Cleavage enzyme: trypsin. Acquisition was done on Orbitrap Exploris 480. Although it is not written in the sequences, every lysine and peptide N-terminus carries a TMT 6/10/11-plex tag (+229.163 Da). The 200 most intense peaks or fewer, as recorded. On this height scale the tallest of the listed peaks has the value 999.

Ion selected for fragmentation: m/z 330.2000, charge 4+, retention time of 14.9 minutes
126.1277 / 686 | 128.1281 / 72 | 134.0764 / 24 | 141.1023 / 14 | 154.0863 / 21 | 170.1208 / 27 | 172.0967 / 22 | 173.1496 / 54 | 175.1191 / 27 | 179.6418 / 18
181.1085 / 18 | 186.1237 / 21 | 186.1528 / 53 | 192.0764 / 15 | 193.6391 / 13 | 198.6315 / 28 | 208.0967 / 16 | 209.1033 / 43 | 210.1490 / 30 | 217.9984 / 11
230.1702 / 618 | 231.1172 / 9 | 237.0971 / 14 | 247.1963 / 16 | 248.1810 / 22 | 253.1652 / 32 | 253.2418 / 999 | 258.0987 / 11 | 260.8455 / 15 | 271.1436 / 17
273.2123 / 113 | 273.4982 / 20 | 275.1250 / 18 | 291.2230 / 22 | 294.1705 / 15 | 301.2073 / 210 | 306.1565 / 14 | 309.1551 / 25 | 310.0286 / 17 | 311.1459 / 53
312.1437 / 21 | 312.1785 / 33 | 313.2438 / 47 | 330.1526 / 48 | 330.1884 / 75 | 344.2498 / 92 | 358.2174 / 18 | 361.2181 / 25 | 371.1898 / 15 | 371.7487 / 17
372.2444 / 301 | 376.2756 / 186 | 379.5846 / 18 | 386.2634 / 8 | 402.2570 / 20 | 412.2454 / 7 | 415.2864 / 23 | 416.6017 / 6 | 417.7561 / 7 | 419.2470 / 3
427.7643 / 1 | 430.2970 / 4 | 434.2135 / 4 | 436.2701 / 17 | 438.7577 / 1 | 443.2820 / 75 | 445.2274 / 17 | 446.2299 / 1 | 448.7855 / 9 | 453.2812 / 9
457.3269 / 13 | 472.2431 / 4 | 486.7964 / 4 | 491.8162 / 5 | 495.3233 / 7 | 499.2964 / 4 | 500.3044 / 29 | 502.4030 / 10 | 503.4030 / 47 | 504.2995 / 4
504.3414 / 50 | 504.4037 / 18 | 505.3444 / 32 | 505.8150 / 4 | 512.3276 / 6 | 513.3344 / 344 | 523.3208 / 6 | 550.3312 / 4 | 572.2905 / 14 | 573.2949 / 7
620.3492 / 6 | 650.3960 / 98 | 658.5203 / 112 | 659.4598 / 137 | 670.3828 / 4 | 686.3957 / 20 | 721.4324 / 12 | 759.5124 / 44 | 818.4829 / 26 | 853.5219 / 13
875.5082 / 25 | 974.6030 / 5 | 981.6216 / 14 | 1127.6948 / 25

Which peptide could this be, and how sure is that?
- AAAGPAHHK - confident, 99%

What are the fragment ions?
376.2756 y1 +K; 513.3344 y2 +H; 650.3960 y3 +H; 721.4324 y4 +A; 361.2181 y4(2+); 818.4829 y5 +P; 273.4982 y5(3+); 875.5082 y6 +G; 301.2073 b1 +A; 372.2444 b2 +A; 443.2820 b3 +A; 500.3044 b4 +G; 495.3233 y2-H2O; 273.2123 a1; 344.2498 a2; 415.2864 a3; 306.1565 int. PAH; 230.1702 tag ion; 126.1277 reporter; 128.1281 reporter